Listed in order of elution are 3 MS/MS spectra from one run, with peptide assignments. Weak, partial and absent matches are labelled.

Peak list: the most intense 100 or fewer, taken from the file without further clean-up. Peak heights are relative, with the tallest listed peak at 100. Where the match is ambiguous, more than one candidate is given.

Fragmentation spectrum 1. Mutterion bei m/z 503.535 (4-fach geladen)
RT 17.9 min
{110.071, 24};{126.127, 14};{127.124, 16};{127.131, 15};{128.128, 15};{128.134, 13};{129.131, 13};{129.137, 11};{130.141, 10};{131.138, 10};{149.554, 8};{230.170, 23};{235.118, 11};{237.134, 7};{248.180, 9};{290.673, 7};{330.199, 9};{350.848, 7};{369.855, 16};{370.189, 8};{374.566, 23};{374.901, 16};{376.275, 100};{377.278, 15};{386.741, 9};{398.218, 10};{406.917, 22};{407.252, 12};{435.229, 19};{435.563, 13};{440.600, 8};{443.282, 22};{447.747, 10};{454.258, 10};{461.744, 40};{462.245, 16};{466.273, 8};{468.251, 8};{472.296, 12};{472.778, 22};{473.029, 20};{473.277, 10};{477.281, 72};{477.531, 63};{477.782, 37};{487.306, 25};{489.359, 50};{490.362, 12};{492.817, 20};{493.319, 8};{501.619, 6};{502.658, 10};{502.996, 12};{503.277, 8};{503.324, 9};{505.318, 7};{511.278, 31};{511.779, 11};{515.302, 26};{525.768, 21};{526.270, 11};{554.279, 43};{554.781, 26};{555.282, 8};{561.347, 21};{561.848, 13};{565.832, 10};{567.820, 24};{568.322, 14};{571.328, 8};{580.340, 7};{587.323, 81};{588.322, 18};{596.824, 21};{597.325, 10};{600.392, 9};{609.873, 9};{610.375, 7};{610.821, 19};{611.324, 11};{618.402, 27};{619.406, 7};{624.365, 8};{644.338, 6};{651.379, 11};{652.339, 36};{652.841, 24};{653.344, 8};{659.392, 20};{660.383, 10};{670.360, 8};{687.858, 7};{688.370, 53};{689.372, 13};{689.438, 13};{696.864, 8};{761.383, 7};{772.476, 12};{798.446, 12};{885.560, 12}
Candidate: (+229.16)-AAAHAFHDGLTAELK(+229.16) selected as M+1 (confidence 99%)
Matched intensity: 43%; Backbone bonds with an ion: 12 of 14; Organism: Chaetomium thermophilum
Peak labels:
ion	m/z
immonium H	110.071
reporter	126.127
reporter	127.124
reporter	127.131
reporter	128.128
reporter	128.134
reporter	129.131
reporter	129.137
reporter	130.141
reporter	131.138
whole tag	230.170
b4++	290.673
b8+++	350.848
b9+++	369.855
b9+++ M+1	370.189
y1	376.275
y1 M+1	377.278
y5-H2O++	386.741
b3	443.282
b7++	468.251
y2	489.359
y2 M+1	490.362
b8++	525.768
b8++ M+1	526.270
b9++	554.279
b9++ M+1	554.781
b9++ M+2	555.282
b4	580.340
y3-H2O	600.392
b10++	610.821
b10++ M+1	611.324
y3	618.402
y3 M+1	619.406
b5	651.379
b11-H2O++	652.339
b11-H2O++ M+1	652.841
b11-H2O++ M+2	653.344
b12-H2O++	687.858
y4	689.438
b12++	696.864
b13++	761.383
y5-H2O	772.476
b6	798.446
y6-H2O	885.560

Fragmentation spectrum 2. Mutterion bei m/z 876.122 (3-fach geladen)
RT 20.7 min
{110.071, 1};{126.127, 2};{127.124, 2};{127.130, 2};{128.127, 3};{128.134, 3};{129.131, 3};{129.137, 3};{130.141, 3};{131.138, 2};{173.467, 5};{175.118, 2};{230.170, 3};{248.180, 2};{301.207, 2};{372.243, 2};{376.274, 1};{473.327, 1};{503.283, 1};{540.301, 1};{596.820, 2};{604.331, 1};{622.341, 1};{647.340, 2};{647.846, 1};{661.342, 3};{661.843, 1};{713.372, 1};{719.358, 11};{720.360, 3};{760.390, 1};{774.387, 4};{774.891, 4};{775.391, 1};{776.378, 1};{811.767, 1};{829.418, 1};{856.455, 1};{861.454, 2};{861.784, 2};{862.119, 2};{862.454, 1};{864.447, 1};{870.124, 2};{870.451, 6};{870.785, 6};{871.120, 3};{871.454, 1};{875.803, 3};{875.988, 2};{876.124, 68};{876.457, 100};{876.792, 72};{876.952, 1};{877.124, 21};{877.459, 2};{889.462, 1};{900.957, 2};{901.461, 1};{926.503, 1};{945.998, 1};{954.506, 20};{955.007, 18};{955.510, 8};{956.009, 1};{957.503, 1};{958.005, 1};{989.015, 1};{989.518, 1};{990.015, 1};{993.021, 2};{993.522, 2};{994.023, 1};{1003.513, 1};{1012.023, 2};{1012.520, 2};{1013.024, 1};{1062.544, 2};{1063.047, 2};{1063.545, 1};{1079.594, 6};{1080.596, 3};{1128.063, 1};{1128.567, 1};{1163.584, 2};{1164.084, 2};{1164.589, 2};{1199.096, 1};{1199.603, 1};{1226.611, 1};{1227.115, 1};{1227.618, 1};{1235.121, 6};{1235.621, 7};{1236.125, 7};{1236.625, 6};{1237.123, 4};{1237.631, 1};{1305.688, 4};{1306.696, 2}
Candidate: (+229.16)-AAMTN(+0.98)GIFREPEPGVIAHTAASR (confidence 99%)
Matched intensity: 85%; Backbone bonds with an ion: 14 of 22; Organism: Chaetomium thermophilum
Peak labels:
ion	m/z
immonium H	110.071
reporter	126.127
reporter	127.124
reporter	127.130
reporter	128.127
reporter	128.134
reporter	129.131
reporter	129.137
reporter	130.141
reporter	131.138
y1	175.118
whole tag	230.170
b1	301.207
b2	372.243
b3	503.283
y11++	540.301
b9++	596.820
b4	604.331
b10++	661.342
b10++ M+1	661.843
y7	713.372
b5	719.358
b5 M+1	720.360
b12++	774.387
b12++ M+1	774.891
b12++ M+2	775.391
b6	776.378
precursor-H2O+++	870.124
precursor-NH3+++	870.451
precursor-NH3+++ M+1	870.785
precursor-NH3+++ M+2	871.120
precursor-NH3+++ M+3	871.454
precursor+++	876.124
precursor+++ M+1	876.457
precursor+++ M+2	876.792
precursor+++ M+3	877.124
b7	889.462
b15++	900.957
b15++ M+1	901.461
y18-NH3++	945.998
y18++	954.506
y18++ M+1	955.007
y18++ M+2	955.510
y18++ M+3	956.009
b16++	957.503
b16++ M+1	958.005
b17++	993.021
b17++ M+1	993.522
b17++ M+2	994.023
y19-NH3++	1003.513
y19++	1012.023
y19++ M+1	1012.520
y19++ M+2	1013.024
y20++	1062.544
y20++ M+1	1063.047
y20++ M+2	1063.545
y11	1079.594
y11 M+1	1080.596
y21++	1128.063
y21++ M+1	1128.567
y22++	1163.584
y22++ M+1	1164.084
y22++ M+2	1164.589
y13	1305.688
y13 M+1	1306.696

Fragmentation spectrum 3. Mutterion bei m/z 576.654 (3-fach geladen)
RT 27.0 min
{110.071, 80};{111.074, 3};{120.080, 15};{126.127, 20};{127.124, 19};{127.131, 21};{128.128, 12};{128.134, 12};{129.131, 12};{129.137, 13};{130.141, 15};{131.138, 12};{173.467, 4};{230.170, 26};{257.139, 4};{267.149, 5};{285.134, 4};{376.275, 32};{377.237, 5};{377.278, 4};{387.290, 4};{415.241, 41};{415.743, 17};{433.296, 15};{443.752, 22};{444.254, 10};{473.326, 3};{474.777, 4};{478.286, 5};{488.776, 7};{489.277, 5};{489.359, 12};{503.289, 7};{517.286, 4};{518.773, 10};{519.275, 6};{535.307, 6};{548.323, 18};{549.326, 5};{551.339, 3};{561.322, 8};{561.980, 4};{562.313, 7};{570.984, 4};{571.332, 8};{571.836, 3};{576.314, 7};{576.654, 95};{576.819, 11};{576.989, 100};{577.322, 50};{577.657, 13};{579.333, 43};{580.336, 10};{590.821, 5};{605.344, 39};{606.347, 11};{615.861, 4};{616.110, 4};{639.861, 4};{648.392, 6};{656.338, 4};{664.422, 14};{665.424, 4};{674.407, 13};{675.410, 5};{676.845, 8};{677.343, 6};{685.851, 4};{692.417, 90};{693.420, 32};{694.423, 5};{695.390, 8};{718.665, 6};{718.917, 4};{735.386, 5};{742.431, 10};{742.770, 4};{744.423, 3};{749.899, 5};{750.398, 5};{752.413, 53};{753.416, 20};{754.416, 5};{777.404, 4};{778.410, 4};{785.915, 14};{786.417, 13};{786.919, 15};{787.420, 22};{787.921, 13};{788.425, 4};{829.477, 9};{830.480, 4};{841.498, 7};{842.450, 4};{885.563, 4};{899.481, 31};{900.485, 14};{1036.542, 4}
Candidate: (+229.16)-FTTIHFFGD(+57.02)K(+229.16) (confidence 75%); else another sequence or form (confidence 25%)
Peak labels:
ion	m/z
immonium H	110.071
immonium H M+1	111.074
immonium F	120.080
reporter	126.127
reporter	127.124
reporter	127.131
reporter	128.128
reporter	128.134
reporter	129.131
reporter	129.137
reporter	130.141
reporter	131.138
whole tag	230.170
internal-HF-CO	257.139
internal-HF	285.134
y1	376.275
b1	377.237
y1 M+1	377.278
b5++	415.241
b5++ M+1	415.743
b2	478.286
b6++	488.776
b6++ M+1	489.277
y6++	518.773
y6++ M+1	519.275
y2	548.323
y2 M+1	549.326
a3	551.339
b3-H2O	561.322
b7++	562.313
precursor-NH3+++	570.984
precursor+++	576.654
precursor+++ M+1	576.989
precursor+++ M+2	577.322
precursor+++ M+3	577.657
b3	579.333
b3 M+1	580.336
b8++	590.821
y3	605.344
y3 M+1	606.347
a4	664.422
a4 M+1	665.424
b4-H2O	674.407
b4-H2O M+1	675.410
b9++	676.845
b9++ M+1	677.343
b4	692.417
b4 M+1	693.420
b4 M+2	694.423
y4-NH3	735.386
y4	752.413
y4 M+1	753.416
y4 M+2	754.416
b5	829.477
b5 M+1	830.480
y5	899.481
y5 M+1	900.485
y6	1036.542

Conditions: Sample: Thermochaetoides thermophila. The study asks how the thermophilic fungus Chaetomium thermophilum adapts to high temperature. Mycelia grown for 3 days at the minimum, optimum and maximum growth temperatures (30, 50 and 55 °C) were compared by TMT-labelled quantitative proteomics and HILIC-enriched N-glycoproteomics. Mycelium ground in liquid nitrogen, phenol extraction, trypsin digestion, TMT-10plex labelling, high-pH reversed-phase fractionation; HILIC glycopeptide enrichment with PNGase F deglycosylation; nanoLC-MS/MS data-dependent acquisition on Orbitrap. Experimental condition: strain: CGMCC 3.17990; material: mycelium; medium: CCM medium; time: 3 days growth; temperature: 30, 50 and 55 °C mixed in one TMT set; fraction: 3. The digesting enzyme was trypsin. Instrument: Q Exactive Plus (fragmentation by HCD).